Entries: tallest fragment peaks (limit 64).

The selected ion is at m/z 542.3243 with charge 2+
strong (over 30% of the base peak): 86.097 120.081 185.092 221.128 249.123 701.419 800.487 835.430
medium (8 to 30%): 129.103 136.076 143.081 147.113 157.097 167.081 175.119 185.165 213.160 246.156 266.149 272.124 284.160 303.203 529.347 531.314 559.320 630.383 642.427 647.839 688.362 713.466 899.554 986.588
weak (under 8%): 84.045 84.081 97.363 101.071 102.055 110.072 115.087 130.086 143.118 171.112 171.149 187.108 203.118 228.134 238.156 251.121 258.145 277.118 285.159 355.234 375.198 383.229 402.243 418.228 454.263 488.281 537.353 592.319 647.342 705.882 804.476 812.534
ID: PSVVAVLDGVK (99%)
Molecular formula: C49H86N12O15 | Monoisotopic mass: 1082.6336 Da | Cleavages seen: 9 of 10 | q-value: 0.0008 | Source protein: Anthranilate synthase component 1 (trpE, A1B3Y0) | Location: 158-168 | Neutral mass: 1082.634 Da
Interpreted peaks: imm(L/I) (86.097) | b2 (185.092) | y8 (800.487) | y7 (701.419) | y10 (986.588) | b3-H2O (266.149) | b3 (284.160) | internal-VL-CO (185.165) | a2 (157.097) | b2-H2O (167.081) | y9 (899.554) | y3 (303.203) | y1 (147.113) | internal-VL (213.160) | y6 (630.383) | y5 (531.314) | internal-DGV (272.124) | y1-H2O (129.103) | y4 (418.228) | y1-NH3 (130.086) | b4 (383.229) | a4 (355.234) | imm(K-NH3) (84.081) | internal-VA (171.112) | internal-SV (187.108) | b5 (454.263) | internal-VA-CO (143.118)

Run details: The sample originates from Paracoccus denitrificans SD1. Conditions of this sample: material: cells. The digest was prepared with trypsin. The instrument in this experiment was Orbitrap Exploris 480; ions were fragmented by HCD.